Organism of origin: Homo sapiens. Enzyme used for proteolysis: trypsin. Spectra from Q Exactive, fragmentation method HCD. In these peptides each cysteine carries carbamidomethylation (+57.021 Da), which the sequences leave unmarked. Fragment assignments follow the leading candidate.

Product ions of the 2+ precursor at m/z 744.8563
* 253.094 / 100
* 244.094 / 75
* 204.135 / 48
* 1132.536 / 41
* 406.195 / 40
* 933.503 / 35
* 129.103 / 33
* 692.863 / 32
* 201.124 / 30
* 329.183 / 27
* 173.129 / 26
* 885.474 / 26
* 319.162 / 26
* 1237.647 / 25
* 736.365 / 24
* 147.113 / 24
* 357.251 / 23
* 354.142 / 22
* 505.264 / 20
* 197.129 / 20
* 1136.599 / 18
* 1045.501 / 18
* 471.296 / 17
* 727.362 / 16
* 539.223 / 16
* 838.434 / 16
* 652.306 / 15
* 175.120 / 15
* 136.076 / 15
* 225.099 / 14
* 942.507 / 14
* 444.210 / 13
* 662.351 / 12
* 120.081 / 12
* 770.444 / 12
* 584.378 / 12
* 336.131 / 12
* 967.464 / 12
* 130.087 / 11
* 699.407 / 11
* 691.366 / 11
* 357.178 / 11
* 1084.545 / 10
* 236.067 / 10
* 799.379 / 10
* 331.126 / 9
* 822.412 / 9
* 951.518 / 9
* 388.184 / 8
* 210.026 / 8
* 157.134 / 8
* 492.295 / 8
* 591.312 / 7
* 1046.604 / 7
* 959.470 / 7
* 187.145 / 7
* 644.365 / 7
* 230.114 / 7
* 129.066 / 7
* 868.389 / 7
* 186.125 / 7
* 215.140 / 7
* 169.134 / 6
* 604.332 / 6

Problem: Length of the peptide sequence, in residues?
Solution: The peptide has 14 residues.

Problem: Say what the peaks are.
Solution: 147.113 [y1+ +K]; 357.251 [y3+ +PL]; 471.296 [y4+ +N]; 584.378 [y5+ +I]; 699.407 [y6+ +D]; 770.444 [y7+ +A]; 885.474 [y8+ +N(deam)]; 1045.501 [y9+ +C]; 1132.536 [y10+ +S]; 129.066 [b2+ +AG]; 244.094 [b3+ +D]; 357.178 [b4+ +I]; 444.210 [b5+ +S]; 129.103 [y1-H2O+]; 130.087 [y1-NH3+]; 329.183 [a4+]

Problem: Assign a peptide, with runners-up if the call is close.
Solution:
  AGDISCN(deam)ADINPLK | 0.99

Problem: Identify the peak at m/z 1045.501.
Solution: The ion y9+ accounts for m/z 1045.501: the last 9 residues (CNADINPLK), charge 1+.